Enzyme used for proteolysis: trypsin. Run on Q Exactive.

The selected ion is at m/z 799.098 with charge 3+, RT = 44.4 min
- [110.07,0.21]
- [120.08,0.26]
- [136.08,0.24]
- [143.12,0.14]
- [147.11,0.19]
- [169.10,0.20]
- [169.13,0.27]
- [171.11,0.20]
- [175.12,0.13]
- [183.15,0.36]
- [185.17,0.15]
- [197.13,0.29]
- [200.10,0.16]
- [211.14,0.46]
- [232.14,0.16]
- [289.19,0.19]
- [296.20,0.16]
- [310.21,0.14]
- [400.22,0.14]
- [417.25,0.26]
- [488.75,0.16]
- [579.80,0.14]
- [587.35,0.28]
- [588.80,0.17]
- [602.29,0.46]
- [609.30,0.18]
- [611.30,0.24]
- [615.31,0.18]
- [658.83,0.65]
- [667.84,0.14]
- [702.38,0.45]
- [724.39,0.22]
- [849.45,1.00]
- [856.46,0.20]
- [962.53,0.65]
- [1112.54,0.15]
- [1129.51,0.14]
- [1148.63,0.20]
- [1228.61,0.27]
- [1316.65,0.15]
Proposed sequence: IPVVAQHTGADSASVIFDAVQAAK
Match probability: 90%
Theoretical neutral mass: 2394.2543 Da
Explained intensity: 72%
Bonds covered: 12 of 23
Residues the ladder does not order: I1-P2, V4-S12, A19-V20
Assignments:
- [110.07,0.21] = Imm-H
- [120.08,0.26] = Imm-F
- [136.08,0.24] = ?
- [143.12,0.14] = int VA-CO
- [147.11,0.19] = y1
- [169.10,0.20] = ?
- [169.13,0.27] = int PV-CO
- [171.11,0.20] = int VA
- [175.12,0.13] = ?
- [183.15,0.36] = a2
- [185.17,0.15] = ?
- [197.13,0.29] = int PV
- [200.10,0.16] = int AQ
- [211.14,0.46] = b2
- [232.14,0.16] = ?
- [289.19,0.19] = y3
- [296.20,0.16] = int PVV
- [310.21,0.14] = b3
- [400.22,0.14] = y4-NH3
- [417.25,0.26] = y4
- [488.75,0.16] = ?
- [579.80,0.14] = b12-H2O++
- [587.35,0.28] = y6
- [588.80,0.17] = b12++
- [602.29,0.46] = ?
- [609.30,0.18] = ?
- [611.30,0.24] = ?
- [615.31,0.18] = b13-H2O++
- [658.83,0.65] = b14-H2O++
- [667.84,0.14] = b14++
- [702.38,0.45] = y7
- [724.39,0.22] = ?
- [849.45,1.00] = y8
- [856.46,0.20] = ?
- [962.53,0.65] = y9
- [1112.54,0.15] = ?
- [1129.51,0.14] = ?
- [1148.63,0.20] = y11
- [1228.61,0.27] = ?
- [1316.65,0.15] = b14-H2O